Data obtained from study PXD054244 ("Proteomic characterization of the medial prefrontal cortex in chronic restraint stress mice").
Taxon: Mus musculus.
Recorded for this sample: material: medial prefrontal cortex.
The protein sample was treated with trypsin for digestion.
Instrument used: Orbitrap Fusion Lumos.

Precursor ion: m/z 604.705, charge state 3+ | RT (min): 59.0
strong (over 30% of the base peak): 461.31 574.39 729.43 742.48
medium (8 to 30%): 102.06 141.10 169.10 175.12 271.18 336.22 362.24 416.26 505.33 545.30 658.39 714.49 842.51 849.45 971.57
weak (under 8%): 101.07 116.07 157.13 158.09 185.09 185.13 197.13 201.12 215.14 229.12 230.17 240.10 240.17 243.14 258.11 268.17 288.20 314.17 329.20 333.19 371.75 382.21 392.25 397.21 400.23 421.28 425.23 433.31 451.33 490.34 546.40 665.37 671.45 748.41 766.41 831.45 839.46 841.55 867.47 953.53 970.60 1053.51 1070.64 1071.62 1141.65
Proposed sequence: (tmtpro)-GVLPAVELAIEQIR (firm)
Calculated mass: 1811.0841 Da
Bond coverage: 13 of 13
Source protein: Gamma-aminobutyric acid type B receptor subunit 2 (Gabbr2, Q80T41)
Protein positions: 75-88
Organism: Mus musculus
Precursor neutral mass: 1811.093 Da
Order taken from the database: none
Matched peaks: imm(Q) (101.07), imm(E) (102.06), int(PA-CO) (141.10), int(LA-CO) (157.13), y1-NH3 (158.09), int(PA) (169.10), y1 (175.12), int(LA) (185.13), int(VE-CO) (201.12), int(EL-CO) (215.14), int(VE) (229.12), int(EQ-H2O) (240.10), int(EL) (243.14), int(EQ) (258.11), int(PAV) (268.17), y2-NH3 (271.18), y2 (288.20), int(ELA) (314.17), b1 (362.24), int(PAVE) (397.21), y3 (416.26), a2 (433.31), b2 (461.31), y4 (545.30), a3 (546.40), b3 (574.39), y5 (658.39), b4 (671.45), a5 (714.49), y6 (729.43), b5 (742.48), b6 (841.55), y7 (842.51), y8-H2O (953.53), b7 (970.60), y8 (971.57), y9 (1070.64), y10 (1141.65)